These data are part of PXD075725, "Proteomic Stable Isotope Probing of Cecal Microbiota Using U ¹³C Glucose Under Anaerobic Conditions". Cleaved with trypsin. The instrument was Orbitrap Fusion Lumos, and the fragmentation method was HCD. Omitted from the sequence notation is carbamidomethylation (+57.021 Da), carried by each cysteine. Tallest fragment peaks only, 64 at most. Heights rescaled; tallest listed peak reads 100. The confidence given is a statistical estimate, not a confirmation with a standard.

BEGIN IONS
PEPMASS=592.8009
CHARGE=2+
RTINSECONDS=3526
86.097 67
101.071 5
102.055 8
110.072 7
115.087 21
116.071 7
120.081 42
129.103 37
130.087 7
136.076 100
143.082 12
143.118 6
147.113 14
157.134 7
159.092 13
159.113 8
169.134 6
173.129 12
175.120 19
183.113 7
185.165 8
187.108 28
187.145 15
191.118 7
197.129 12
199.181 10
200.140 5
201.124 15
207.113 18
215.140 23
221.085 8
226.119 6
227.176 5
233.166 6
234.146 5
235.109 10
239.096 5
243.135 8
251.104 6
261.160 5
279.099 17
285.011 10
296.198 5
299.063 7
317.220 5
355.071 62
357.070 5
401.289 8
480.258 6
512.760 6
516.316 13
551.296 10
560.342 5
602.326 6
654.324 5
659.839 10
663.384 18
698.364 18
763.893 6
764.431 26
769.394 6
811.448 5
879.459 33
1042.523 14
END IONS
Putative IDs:
  AAYDTFDLLR: firm, 99%
Modified residues: none
Formula: C54H81N13O17
Theoretical neutral mass: 1183.5873 Da
Error: -0.1 ppm
Matched intensity: 49%
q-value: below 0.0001
Peak annotations:
y1 175.120
y3 401.289
y4 516.316
y5 663.384
y6 764.431
y7 879.459
y8 1042.523
b2 143.082
y8-H2O++ 512.760
a2 115.087
internal LL-CO 199.181
internal AY-CO 207.113
internal LL 227.176
internal AY 235.109
internal YD-CO 251.104
internal YD 279.099
imm(L/I) 86.097
imm(F) 120.081
imm(Y) 136.076